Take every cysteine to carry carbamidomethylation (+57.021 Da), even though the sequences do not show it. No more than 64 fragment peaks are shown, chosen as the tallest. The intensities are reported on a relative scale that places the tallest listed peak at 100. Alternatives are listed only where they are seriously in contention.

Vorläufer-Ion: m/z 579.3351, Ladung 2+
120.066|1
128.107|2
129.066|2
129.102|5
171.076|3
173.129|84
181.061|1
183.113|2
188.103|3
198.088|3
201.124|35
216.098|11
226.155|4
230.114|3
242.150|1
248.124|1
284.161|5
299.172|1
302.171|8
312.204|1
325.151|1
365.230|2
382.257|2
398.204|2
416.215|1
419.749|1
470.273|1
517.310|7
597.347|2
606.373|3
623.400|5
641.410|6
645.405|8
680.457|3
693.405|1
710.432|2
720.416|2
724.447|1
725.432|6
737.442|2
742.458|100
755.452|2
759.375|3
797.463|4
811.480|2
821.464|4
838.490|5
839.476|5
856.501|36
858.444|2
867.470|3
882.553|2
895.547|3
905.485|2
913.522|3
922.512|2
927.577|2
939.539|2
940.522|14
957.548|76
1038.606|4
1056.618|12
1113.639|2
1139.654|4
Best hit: TVTNPKRIQT
Estimated confidence: 99%
Formula: C49H88N16O16; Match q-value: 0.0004; Species: Caenorhabditis elegans; Measured neutral mass: 1156.656 Da; Cleavage: one end was not made by the enzyme; Order not shown by the fragments: none
Fragment matches: y1 (120.066) | a2 (173.129) | b2-H2O (183.113) | internal TN-CO (188.103) | internal TN-H2O (198.088) | b2 (201.124) | internal TN (216.098) | internal PK (226.155) | y2-H2O (230.114) | internal IQ (242.150) | y2 (248.124) | b3-H2O (284.161) | b3 (302.171) | internal PKR (382.257) | b4-H2O (398.204) | b4 (416.215) | y7-H2O(2+) (419.749) | y8-H2O(2+) (470.273) | y4 (517.310) | internal PKRIQ (623.400) | y5 (645.405) | y6-H2O (724.447) | y6-NH3 (725.432) | y6 (742.458) | b7 (797.463) | y7-H2O (838.490) | y7-NH3 (839.476) | y7 (856.501) | y8-H2O (939.539) | y8-NH3 (940.522) | y8 (957.548) | b9 (1038.606) | y9 (1056.618)

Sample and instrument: Organism of origin: Caenorhabditis elegans. The peptides result from digestion with chymotrypsin.